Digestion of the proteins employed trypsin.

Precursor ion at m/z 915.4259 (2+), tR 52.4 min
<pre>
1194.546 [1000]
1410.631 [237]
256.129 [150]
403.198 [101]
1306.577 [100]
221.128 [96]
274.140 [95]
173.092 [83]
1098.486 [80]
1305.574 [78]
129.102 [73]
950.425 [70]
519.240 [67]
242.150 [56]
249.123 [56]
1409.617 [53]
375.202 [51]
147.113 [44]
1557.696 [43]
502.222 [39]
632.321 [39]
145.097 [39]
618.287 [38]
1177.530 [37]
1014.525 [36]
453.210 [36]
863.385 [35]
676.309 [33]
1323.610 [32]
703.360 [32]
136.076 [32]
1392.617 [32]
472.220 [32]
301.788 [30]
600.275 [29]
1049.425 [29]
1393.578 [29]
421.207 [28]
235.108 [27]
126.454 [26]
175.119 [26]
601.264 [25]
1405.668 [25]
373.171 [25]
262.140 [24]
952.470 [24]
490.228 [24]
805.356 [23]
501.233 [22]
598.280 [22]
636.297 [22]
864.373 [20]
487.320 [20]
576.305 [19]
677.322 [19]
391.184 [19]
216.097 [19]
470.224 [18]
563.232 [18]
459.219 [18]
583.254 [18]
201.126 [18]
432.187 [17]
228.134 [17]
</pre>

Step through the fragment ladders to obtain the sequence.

The precursor ion at m/z 915.4259 carries charge 2+, so its neutral mass is 1828.837 Da.

y series, read from the C-terminus, beginning at water plus a proton (19.018):
y1 147.113: +128.095 = K
y2 262.140: +115.027 = D
y3 391.184: +129.044 = E
y4 519.240: +128.056 = Q
y5 632.321: +113.081 = L/I
y6 703.360: +71.039 = A
y7 863.385: +160.025 = C(+57.02)
y8 950.425: +87.040 = S
y10 1194.546: +244.121 = a gap (could be F + P, or L/I + M, in either order)
Subtract the last y ion from the whole peptide (MH+): 635.30 = a stretch of undetermined residues

b series, N-terminal residue first, counted from a proton (1.007):
b2 173.092: +172.085 = a gap (could be A + T, in either order)
b3 274.140: +101.048 = T
b4 421.207: +147.067 = F
b6 636.297: +215.090 = a gap (could be N + T, or Q + S, in either order)

Combined: {172.085}TF{215.090}{244.121}SC[Carbamidomethyl]ALQEDK. These steps give only the mass of each gap. L is written for L/I.

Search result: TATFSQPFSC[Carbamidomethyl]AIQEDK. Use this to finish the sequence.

172.085 Da is TA, whose residues add up to 172.085.
215.090 Da is SQ, whose residues add up to 215.091.
244.121 Da is PF, whose residues add up to 244.121.
The peptide's calculated mass is 1828.830 Da.

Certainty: 99%
Assigned peaks: 1194.546 y10, 256.129 b3-H2O, 403.198 b4-H2O, 1306.577 y11-NH3 13C, 221.128 internal-TF-CO, 274.140 b3, 173.092 b2, 1305.574 y11-NH3, 129.102 y1-H2O, 950.425 y8, 519.240 y4, 242.150 internal-IQ, 249.123 internal-TF, 147.113 y1, 632.321 y5, 145.097 a2, 618.287 b6-H2O, 1177.530 y10-NH3, 863.385 y7, 676.309 internal-PFSC[Carbamidomethyl]AI, 703.360 y6, 1392.617 y12-NH3, 421.207 b4, 235.108 internal-FS, 373.171 y3-H2O, 262.140 y2, 490.228 b5-H2O, 501.233 y4-H2O, 636.297 b6, 391.184 y3, 216.097 internal-SQ, 563.232 internal-PFSC[Carbamidomethyl]A, 432.187 internal-SC[Carbamidomethyl]AI